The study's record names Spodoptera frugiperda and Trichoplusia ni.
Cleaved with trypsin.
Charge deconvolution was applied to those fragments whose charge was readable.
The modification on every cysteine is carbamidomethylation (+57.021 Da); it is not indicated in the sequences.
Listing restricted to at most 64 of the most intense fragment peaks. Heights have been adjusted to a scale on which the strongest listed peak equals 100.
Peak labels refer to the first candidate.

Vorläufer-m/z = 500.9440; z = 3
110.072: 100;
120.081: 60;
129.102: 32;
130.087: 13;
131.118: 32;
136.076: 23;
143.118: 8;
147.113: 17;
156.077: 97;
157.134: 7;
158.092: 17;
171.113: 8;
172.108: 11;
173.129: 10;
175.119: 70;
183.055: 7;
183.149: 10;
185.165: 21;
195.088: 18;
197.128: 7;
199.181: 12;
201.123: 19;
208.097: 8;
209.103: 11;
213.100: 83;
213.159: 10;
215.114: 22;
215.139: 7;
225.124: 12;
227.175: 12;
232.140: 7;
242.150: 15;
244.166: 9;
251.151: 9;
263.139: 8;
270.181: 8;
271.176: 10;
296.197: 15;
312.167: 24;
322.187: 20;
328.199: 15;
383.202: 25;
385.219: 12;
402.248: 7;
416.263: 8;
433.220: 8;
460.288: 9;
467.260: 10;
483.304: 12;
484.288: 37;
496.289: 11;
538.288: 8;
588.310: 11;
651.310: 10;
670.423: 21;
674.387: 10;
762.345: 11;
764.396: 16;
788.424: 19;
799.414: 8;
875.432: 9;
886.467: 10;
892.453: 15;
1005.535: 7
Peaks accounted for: {"156.077": "y1", "213.100": "y2", "312.167": "y3", "383.202": "y4", "496.289": "y5", "538.288": "y10++", "242.150": "b2", "892.453": "b8", "1005.535": "b9", "195.088": "y2-H2O", "225.124": "b2-NH3", "875.432": "b8-NH3", "322.187": "ALH internal", "110.072": "Imm-H"}
Rank 1: LQALHAEELLAVGH
Confidence: very high
Other candidates: none
Formula: C67H109N19O20
Bonds covered: 8 of 13
Specificity: one end was not made by the enzyme
Order not shown by the fragments: L1-Q2, A3-L4, H5-E8